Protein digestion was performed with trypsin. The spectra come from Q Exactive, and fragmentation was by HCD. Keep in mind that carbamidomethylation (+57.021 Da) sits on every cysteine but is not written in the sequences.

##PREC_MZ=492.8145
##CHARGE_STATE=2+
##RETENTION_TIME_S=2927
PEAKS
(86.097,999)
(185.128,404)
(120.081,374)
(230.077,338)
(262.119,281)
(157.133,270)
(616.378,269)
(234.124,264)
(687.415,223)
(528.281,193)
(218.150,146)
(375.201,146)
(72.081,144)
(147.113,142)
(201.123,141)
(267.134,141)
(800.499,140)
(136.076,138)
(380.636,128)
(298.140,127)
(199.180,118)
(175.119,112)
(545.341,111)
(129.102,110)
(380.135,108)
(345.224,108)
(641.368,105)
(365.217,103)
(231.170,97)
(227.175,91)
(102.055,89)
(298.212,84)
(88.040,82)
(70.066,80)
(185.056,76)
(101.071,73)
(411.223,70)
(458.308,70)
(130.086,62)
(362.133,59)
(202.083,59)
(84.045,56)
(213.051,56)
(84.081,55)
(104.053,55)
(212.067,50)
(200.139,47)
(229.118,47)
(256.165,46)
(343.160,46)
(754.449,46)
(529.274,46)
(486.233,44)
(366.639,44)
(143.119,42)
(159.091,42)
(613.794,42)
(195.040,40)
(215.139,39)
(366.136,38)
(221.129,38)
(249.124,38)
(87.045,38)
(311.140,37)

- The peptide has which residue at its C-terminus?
  Arginine, i.e. R.

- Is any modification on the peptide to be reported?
  Nope.

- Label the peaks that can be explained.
  immonium L/I (86.097), a2 (157.133), y1 (175.119), b2 (185.128), internal ALA (256.165), b3 (298.212), y3 (345.224), y4 (458.308), y5 (545.341), y6 (616.378), y7 (687.415), y8 (800.499)

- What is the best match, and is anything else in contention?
  LALAASLGLR 98%
Probable co-eluting peptide: DNLLYFAK, 2+, precursor 492.26. Ions: y1 (147.113), y2 (218.150), b2 (230.077), b3 (343.160), y3 (365.217), y4 (528.281), y5 (641.368), y6 (754.449)